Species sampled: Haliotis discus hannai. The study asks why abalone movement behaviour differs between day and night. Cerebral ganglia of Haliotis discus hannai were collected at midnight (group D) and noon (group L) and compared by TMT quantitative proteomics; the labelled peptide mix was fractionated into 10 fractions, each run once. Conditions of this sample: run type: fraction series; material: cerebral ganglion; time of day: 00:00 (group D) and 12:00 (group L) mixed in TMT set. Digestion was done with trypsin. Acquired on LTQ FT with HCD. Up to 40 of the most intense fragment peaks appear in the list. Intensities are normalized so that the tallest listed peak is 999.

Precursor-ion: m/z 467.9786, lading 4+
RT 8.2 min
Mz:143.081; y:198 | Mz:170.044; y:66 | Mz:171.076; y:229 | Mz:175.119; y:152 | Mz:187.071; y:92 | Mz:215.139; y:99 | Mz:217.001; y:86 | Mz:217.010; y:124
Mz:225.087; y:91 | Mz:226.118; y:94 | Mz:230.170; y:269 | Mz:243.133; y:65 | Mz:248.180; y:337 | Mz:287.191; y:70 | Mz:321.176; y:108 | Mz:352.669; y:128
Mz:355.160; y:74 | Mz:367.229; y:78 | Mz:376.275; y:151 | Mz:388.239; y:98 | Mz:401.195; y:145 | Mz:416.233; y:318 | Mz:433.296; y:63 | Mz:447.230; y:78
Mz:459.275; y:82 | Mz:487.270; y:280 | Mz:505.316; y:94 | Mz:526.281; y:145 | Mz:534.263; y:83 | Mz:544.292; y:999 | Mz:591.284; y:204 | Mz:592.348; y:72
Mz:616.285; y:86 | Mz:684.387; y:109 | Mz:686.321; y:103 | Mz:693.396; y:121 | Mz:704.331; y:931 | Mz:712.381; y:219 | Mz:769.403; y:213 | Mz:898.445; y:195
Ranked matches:
#1 (tmt)-GEAGPAGEP(ox)GPP(ox)GSSGQR | fair
Measured neutral mass: 1867.885 Da
What each peak is: b4 = 544.292, y7 = 704.331, b2 = 416.233, b3 = 487.270, cleaved tag = 230.170, P(ox)G internal = 171.076, b6 = 712.381, b7 = 769.403, y6 = 591.284, P(ox)G-CO internal = 143.081, b8 = 898.445, y1 = 175.119, b4-H2O = 526.281, y8^2 = 401.195, y7^2 = 352.669, a6 = 684.387, y7-H2O = 686.321, a2 = 388.239, AGP internal = 226.118, GE internal = 187.071, y5 = 534.263, a3 = 459.275, y4 = 447.230, EAGP internal = 355.160, b1 = 287.191